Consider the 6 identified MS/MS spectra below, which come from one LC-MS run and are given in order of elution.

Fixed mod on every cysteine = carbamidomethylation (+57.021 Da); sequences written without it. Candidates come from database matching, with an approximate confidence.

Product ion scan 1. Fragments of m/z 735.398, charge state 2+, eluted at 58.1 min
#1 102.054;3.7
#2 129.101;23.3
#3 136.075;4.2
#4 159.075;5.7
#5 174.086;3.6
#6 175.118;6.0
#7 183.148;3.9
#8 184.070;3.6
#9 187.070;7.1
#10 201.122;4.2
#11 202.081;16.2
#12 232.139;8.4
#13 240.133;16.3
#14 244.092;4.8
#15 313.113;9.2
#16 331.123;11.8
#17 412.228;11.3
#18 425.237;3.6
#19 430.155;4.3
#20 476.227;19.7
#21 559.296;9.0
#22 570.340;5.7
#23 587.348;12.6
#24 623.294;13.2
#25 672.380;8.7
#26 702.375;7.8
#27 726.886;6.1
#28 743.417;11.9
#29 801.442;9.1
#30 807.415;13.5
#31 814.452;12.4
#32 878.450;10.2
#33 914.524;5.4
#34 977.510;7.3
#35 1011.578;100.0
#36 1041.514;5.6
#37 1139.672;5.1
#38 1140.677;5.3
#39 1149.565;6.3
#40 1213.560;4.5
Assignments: {"1011.578": "y9", "202.081": "b2", "587.348": "y5", "331.123": "b3", "313.113": "b3-H2O", "801.442": "y7", "232.139": "y2", "702.375": "y6", "187.070": "EG internal", "726.886": "parent-NH3^2+", "175.118": "y1", "159.075": "EG-CO internal", "570.340": "y10^2+", "914.524": "y8", "1140.677": "y10 13C", "1139.672": "y10", "102.054": "immonium E", "184.070": "b2-H2O", "174.086": "a2", "425.237": "PIVD internal"}
Match: NSEKPIVDLIEGR
Confidence: confident
Next best: -

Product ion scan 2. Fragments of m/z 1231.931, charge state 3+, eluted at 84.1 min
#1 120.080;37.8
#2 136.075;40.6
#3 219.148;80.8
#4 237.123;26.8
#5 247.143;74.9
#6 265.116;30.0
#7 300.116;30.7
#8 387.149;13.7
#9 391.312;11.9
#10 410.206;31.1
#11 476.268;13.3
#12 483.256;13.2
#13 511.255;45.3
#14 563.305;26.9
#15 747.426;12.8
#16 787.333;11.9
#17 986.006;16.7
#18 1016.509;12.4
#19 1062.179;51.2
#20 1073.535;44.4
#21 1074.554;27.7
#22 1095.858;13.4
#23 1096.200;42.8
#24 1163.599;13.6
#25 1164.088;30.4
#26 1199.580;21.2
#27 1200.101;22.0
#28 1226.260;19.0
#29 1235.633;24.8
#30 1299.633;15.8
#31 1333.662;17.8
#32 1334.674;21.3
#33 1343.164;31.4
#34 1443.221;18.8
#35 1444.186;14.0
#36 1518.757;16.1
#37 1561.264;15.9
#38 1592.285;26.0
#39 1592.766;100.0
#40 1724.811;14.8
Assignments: {"219.148": "a2", "247.143": "b2", "511.255": "b4", "1073.535": "y11", "136.075": "immonium Y", "120.080": "immonium F", "410.206": "b3", "300.116": "PSD internal", "265.116": "YT internal", "563.305": "y5", "237.123": "YT-CO internal", "1592.285": "y33^2+", "1334.674": "y13 13C", "1226.260": "parent-NH3^3+", "1333.662": "y13", "986.006": "y20^2+", "1724.811": "b35^2+", "387.149": "PSDS internal", "1163.599": "y24^2+", "476.268": "y4", "483.256": "a4", "747.426": "y7", "1016.509": "y10"}
Match: FVYTPSDSLSEAAGNAITGASHAIM(ox)IGGPDAISETVK
Confidence: fairly confident
Next best: -

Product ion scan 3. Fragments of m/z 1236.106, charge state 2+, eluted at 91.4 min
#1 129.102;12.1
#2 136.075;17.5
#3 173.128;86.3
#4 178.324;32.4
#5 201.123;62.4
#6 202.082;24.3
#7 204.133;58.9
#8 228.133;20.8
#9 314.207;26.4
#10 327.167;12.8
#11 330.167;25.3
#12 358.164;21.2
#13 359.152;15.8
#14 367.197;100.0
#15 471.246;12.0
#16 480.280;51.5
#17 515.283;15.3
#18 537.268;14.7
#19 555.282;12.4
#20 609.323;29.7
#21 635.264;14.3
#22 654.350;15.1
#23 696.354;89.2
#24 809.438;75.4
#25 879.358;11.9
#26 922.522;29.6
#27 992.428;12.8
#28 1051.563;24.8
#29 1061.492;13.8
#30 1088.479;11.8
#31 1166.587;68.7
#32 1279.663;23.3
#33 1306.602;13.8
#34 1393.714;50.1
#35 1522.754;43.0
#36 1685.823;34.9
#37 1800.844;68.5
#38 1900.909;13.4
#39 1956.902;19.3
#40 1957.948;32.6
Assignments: {"367.197": "y3", "696.354": "y6", "173.128": "a2", "809.438": "y7", "1166.587": "y10", "1800.844": "y15", "201.123": "b2", "204.133": "y2", "480.280": "y4", "1393.714": "y12", "1522.754": "y13", "1685.823": "y14", "609.323": "y5", "922.522": "y8", "314.207": "b3", "330.167": "LSE internal", "1051.563": "y9", "202.082": "NS internal", "1279.663": "y11", "228.133": "LN internal", "136.075": "immonium Y", "359.152": "SGVD internal", "515.283": "b5", "654.350": "b7-NH3", "129.102": "y1-H2O", "471.246": "IDEI internal"}
Match: SLLNSGVDYENIDEILSEIYGK
Confidence: confident
Next best: -

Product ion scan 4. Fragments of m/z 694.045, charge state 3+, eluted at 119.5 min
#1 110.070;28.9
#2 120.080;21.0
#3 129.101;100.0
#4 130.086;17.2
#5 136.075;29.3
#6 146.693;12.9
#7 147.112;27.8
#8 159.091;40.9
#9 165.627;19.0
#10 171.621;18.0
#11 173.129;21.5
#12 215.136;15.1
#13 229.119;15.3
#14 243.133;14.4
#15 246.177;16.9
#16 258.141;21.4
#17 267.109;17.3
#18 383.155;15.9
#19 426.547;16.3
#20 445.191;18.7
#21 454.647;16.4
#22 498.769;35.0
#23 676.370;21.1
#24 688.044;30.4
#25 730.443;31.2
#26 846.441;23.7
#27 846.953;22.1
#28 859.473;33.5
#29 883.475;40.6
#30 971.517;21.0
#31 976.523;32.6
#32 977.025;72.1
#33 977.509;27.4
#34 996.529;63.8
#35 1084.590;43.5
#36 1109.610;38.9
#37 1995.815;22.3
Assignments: {"129.101": "y1-H2O", "977.025": "y16^2+ 13C", "996.529": "y8", "1084.590": "b9", "159.091": "immonium W", "883.475": "y15^2+", "1109.610": "y9", "498.769": "y8^2+", "859.473": "y7", "976.523": "y16^2+", "730.443": "y6", "688.044": "parent-H2O^3+", "110.070": "immonium H", "147.112": "y1", "846.441": "b14^2+", "258.141": "y2-H2O", "971.517": "b8", "445.191": "TDEV internal", "267.109": "HE internal", "130.086": "y1-NH3", "229.119": "EV internal", "215.136": "LE-CO internal", "243.133": "LE internal"}
Match: KWTDEVLVLHEVLEIEK
Confidence: confident
Next best: -

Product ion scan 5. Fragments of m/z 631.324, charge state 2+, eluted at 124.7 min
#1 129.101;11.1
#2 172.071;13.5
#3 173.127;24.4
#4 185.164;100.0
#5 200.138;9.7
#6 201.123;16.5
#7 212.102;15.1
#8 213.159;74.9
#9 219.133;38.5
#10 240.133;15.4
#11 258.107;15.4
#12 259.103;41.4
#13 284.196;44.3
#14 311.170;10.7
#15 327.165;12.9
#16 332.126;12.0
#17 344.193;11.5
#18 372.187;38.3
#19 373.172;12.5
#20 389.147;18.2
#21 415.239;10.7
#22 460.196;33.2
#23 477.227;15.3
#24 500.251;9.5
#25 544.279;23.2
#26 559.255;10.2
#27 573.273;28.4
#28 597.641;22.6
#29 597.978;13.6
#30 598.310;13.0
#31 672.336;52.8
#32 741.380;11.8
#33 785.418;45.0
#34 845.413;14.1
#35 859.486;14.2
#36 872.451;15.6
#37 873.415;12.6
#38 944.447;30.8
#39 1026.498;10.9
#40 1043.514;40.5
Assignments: {"185.164": "a2", "213.159": "b2", "672.336": "b6", "785.418": "b7", "284.196": "b3", "259.103": "SGN internal", "1043.514": "b10", "219.133": "y2", "372.187": "y4-H2O", "544.279": "b5", "389.147": "MEQ internal", "201.123": "y2-H2O", "872.451": "b8", "258.107": "EQ internal", "477.227": "y5", "172.071": "GN internal", "373.172": "y4-NH3", "332.126": "AME internal", "415.239": "b4"}
Match: IVAMEQISGNLS
Confidence: confident
Next best: -

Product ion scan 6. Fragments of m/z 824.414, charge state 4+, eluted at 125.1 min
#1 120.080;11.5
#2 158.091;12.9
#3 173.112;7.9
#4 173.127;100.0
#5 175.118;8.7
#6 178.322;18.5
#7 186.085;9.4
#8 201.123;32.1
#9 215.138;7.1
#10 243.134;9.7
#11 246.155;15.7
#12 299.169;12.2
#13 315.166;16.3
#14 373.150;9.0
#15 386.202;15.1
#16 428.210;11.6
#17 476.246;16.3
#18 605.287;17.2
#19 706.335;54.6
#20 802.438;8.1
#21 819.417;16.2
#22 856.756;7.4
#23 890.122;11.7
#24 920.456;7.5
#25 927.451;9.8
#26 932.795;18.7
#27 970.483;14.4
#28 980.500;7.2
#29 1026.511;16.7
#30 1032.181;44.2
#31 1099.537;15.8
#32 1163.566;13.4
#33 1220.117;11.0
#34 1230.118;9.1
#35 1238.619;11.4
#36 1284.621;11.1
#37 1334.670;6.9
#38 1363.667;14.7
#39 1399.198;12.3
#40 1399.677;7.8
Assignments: {"173.127": "a2", "706.335": "y6", "1032.181": "y27^3+", "201.123": "b2", "932.795": "y24^3+", "605.287": "y5", "315.166": "b3", "476.246": "y4", "819.417": "y7", "1099.537": "y19^2+", "246.155": "y2", "386.202": "b4", "1363.667": "y12", "970.483": "y25^3+", "158.091": "y1-NH3", "299.169": "NAL internal", "428.210": "NALE internal", "1238.619": "b22^2+", "1284.621": "y22^2+", "1220.117": "y21^2+", "243.134": "LE internal", "186.085": "NA internal", "1230.118": "b22-NH3^2+", "175.118": "y1", "920.456": "y8", "856.756": "y22^3+", "215.138": "TL internal"}
Match: TVNALEVELQAQHNLRDSLENTLTETEAR
Confidence: confident
Next best: -

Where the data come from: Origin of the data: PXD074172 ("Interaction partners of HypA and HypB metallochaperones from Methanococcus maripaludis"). Sample origin: Methanococcus maripaludis. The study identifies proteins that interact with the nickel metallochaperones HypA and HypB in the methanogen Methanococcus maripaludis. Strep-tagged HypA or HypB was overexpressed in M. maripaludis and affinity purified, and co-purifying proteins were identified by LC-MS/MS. The sample: material: Strep-Tactin affinity-purified protein complexes. The protease here was trypsin. MS instrument: Orbitrap Fusion Lumos.